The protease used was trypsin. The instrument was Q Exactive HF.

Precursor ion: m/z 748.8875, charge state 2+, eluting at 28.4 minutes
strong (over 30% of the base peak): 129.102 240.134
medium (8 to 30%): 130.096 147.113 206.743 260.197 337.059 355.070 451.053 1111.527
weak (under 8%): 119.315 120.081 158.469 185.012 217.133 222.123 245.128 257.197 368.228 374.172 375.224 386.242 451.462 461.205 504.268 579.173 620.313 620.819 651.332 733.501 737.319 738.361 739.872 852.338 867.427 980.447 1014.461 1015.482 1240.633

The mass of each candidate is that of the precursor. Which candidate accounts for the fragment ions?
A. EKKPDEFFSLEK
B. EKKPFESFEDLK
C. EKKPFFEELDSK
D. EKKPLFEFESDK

(B)

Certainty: firm, 99%
Fragment annotation: 147.113 -> y1 | 260.197 -> y2 | 375.224 -> y3 | 504.268 -> y4 | 651.332 -> y5 | 738.361 -> y6 | 1014.461 -> y8 | 1111.527 -> y9 | 620.313 -> y10(2+) | 386.242 -> b3 | 129.102 -> y1-H2O | 240.134 -> b2-H2O | 368.228 -> b3-H2O | 739.872 -> precursor-H2O(2+) | 374.172 -> int PFE | 461.205 -> int PFES | 120.081 -> F immonium | 620.819 -> y10(2+) iso1